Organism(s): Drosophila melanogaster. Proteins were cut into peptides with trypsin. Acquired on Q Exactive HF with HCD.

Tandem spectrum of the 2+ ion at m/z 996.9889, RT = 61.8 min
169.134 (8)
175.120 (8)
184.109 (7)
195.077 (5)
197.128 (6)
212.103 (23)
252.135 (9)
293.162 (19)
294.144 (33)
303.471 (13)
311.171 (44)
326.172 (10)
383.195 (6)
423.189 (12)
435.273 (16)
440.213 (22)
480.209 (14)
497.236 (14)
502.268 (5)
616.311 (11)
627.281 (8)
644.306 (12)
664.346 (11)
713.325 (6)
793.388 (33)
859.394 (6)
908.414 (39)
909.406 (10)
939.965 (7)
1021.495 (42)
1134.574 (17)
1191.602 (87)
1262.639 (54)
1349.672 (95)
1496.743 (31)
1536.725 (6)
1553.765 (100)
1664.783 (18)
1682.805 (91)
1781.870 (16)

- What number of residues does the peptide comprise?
  18 residues in total.

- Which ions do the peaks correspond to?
  y14 1553.765, y12 1349.672, y15 1682.805, y10 1191.602, y11 1262.639, b3 311.171, y8 1021.495, y7 908.414, y6 793.388, b3-17 294.144, y13 1496.743, b2 212.103, b4 440.213, b3-18 293.162, y15-18 1664.783, y9 1134.574, y3 435.273, y16 1781.870, b5-17 480.209, b5 497.236, b6 644.306, b4-17 423.189, a6 616.311, y5 664.346, internal PVE 326.172, y1 175.120, internal PV-28 169.134, b6-17 627.281, y17(2+) 939.965, a2 184.109, y14-17 1536.725, b9 859.394, internal PV 197.128, b7-18 713.325, internal PVEG 383.195, b2-17 195.077

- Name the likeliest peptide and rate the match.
  NPVEGFSAGLIDENDIFR - 99%

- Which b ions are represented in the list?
  b2, b3, b4, b5, b6 and b9.

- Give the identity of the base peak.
  The m/z 1553.765 peak is y14, meaning the last 14 residues (GFSAGLIDENDIFR), charge 1+.